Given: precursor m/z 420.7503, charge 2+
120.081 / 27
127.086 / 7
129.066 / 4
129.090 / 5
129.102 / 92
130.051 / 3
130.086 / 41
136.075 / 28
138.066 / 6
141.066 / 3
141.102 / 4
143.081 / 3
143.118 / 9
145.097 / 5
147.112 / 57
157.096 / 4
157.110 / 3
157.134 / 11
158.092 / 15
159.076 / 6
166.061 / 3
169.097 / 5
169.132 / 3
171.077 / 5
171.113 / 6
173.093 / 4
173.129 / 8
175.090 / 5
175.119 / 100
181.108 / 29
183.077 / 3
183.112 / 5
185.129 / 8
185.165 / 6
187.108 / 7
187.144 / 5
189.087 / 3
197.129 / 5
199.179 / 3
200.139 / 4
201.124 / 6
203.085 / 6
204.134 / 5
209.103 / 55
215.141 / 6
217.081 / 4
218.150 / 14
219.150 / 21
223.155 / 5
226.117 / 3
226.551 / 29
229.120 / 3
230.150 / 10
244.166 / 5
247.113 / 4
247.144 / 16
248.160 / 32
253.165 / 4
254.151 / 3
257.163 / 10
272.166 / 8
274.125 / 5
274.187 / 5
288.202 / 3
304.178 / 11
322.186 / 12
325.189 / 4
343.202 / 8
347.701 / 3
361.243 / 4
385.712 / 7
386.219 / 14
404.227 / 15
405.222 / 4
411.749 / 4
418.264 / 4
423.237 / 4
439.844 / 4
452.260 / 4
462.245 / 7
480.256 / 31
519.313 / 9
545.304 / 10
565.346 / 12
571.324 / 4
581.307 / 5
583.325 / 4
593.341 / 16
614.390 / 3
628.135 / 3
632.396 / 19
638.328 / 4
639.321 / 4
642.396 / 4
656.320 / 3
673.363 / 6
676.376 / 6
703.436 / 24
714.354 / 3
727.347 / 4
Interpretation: HAITGLTK
Certainty: about even, 50%
Other possibilities: HALTGLTK (about even, 50%)
Identified fragments (first sequence):
- y_1 +K, 147.11
- y_2 +T, 248.16
- y_3 +L, 361.24
- y_4 +G, 418.26
- y_5 +T, 519.31
- y_6 +I, 632.40
- y_7 +A, 703.44
- b_2 +HA, 209.10
- b_3 +I, 322.19
- b_4 +T, 423.24
- b_5 +G, 480.26
- b_6 +L, 593.34
- b_7²⁺ +T, 347.70
- y_1-H2O, 129.10
- y_1-NH3, 130.09
- y_2-H2O, 230.15
- y_4-NH3²⁺, 201.12
- y_6-H2O, 614.39
- b_3-H2O, 304.18
- b_4-H2O, 405.22
- b_5-H2O, 462.25
- b_7-H2O, 676.38
- a_2, 181.11
- a_5, 452.26
- a_6, 565.35
- precursor-H2O²⁺, 411.75

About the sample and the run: Conditions of this sample: material: tomb wall material. Digestion enzyme: trypsin. These are HCD spectra acquired on Orbitrap Exploris 480.